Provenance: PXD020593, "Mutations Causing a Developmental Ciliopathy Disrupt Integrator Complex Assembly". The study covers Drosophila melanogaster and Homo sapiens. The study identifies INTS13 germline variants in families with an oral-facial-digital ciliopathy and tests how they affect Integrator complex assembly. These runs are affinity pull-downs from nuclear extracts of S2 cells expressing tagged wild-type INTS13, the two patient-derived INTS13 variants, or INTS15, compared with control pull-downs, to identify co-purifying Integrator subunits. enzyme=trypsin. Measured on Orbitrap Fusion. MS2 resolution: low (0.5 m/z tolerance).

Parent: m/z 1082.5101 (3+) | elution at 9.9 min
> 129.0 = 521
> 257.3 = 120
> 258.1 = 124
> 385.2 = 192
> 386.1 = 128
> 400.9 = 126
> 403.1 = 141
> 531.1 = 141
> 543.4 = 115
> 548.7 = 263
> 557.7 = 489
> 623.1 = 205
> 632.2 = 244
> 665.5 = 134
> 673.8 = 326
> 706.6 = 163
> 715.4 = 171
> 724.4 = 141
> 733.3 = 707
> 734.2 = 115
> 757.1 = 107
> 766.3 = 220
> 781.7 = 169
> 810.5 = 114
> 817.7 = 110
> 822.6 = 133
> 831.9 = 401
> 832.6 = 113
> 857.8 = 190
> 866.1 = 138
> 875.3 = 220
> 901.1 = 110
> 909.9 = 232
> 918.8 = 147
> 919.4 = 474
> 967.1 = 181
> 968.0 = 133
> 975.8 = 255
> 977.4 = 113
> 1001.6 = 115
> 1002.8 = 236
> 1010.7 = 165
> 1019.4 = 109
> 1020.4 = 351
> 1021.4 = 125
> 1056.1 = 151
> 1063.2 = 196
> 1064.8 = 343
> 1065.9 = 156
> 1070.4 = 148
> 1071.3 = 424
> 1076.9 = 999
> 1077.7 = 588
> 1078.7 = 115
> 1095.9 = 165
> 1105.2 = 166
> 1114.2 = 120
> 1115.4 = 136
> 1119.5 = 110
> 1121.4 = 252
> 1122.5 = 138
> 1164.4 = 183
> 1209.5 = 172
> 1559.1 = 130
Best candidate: KVSNTASTTSHMTTTNSSNSSTTSVTTQQQK
Match confidence: very high, 99%
Molecular formula: C127H217N41O56S
Precursor mass error: -0.9 ppm
Explained intensity: 51%
Bond coverage: 17 of 30
Organism: Drosophila melanogaster
Precursor neutral mass: 3244.508 Da
Identified fragments:
| m/z | ion |
|---|---|
| 403.1 | y3 +QQK |
| 531.1 | y4 +Q |
| 632.2 | y5 +T |
| 733.3 | y6 +T |
| 919.4 | y8 +SV |
| 1020.4 | y9 +T |
| 1121.4 | y10 +T |
| 757.1 | y21^3+ |
| 1559.1 | y30^2+ |
| 977.4 | b10 |
| 557.7 | b11^2+ +H |
| 673.8 | b13^2+ +MT |
| 724.4 | b14^2+ +T |
| 831.9 | b16^2+ +TN |
| 875.3 | b17^2+ +S |
| 918.8 | b18^2+ +S |
| 975.8 | b19^2+ +N |
| 1019.4 | b20^2+ +S |
| 1063.2 | b21^2+ +S |
| 1164.4 | b23^2+ +TT |
| 129.0 | y1-H2O |
| 258.1 | y2-NH3 |
| 385.2 | y3-H2O |
| 909.9 | b18-H2O^2+ |
| 967.1 | b19-H2O^2+ |
| 715.4 | y6-H2O or b14-H2O^2+ |
| 766.3 | b15-NH3^2+ or b15-H2O^2+ |
| 734.2 | y6 13C |
| 1021.4 | y9 13C |
| 1122.5 | y10 13C |